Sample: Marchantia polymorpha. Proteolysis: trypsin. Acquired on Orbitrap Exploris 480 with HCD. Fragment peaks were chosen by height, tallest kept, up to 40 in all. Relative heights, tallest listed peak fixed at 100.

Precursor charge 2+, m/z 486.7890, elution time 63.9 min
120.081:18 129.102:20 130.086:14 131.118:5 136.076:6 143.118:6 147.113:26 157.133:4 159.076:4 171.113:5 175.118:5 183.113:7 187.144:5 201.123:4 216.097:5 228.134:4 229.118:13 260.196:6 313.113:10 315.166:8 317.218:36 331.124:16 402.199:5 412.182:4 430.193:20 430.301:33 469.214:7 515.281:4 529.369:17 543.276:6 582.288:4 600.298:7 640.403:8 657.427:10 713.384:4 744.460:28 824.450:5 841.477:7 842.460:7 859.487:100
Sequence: LDSQVIGLK (prob. 0.99)
Chemical formula: C43H77N11O14
Monoisotopic mass: 971.5651 Da
Source protein: Uncharacterized protein (AXG93_399s1250, A0A176WL04)
Residues: 2035-2043
Precursor neutral mass: 971.563 Da
Ion assignments: 129.102: y1-H2O+, 130.086: y1-NH3+, 143.118: internal IG-CO, 147.113: y1+, 171.113: internal IG, 201.123: a2+, 216.097: internal SQ, 228.134: internal QV, 229.118: b2+, 260.196: y2+, 313.113: internal DSQ-H2O, 315.166: internal SQV, 317.218: y3+, 331.124: internal DSQ, 430.193: internal DSQV, 430.301: y4+, 515.281: a5+, 529.369: y5+, 543.276: b5+, 640.403: y6-NH3+, 657.427: y6+, 713.384: b7+, 744.460: y7+, 841.477: y8-H2O+, 842.460: y8-NH3+, 859.487: y8+